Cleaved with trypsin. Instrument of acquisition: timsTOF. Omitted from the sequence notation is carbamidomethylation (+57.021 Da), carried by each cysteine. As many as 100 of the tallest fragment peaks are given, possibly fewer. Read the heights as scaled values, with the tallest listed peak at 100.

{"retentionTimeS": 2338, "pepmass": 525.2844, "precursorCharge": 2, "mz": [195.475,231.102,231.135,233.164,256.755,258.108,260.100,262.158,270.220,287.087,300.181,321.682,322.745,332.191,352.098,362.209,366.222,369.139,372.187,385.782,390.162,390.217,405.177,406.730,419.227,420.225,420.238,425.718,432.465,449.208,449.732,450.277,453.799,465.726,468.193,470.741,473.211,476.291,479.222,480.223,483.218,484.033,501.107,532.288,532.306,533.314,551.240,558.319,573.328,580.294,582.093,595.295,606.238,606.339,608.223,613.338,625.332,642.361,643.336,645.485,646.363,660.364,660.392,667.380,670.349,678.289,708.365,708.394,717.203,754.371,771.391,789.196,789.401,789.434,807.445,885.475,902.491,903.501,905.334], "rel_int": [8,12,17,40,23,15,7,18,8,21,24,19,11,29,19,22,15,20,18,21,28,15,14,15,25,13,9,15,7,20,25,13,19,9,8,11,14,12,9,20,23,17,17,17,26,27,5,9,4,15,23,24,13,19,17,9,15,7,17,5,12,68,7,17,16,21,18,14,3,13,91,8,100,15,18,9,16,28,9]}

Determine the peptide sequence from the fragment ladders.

Precursor m/z 525.2844, charge 2+, neutral mass 1048.554 Da.

y ions, from the C-terminus, starting at water plus a proton (19.018):
y 332.191: +313.173 = a gap, not read here
y 419.227: +87.036 = S
y 532.306: +113.079 = L/I
y 660.364: +128.058 = Q
y 789.401: +129.037 = E
y 902.491: +113.090 = L/I
What remains between the final y ion and the whole peptide (MH+)? 147.07 = F

These steps get as far as FLEQLS<313.173>, leaving the gaps open. L = Leu or Ile.

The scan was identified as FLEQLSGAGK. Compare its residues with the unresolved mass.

313.173 Da is GAGK, whose residues add up to 313.175.
Calculated mass 1048.555 Da; observed 1048.554 Da.

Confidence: 0.99
Marked peaks: 233.164: a2 | 321.682: y7-H2O²⁺ | 332.191: y4 | 362.209: a3 | 372.187: b3-H2O | 419.227: y5 | 532.306: y6 | 613.338: b5-H2O | 642.361: y7-H2O | 643.336: y7-NH3 | 660.364: y7 | 771.391: y8-H2O | 789.401: y8 | 902.491: y9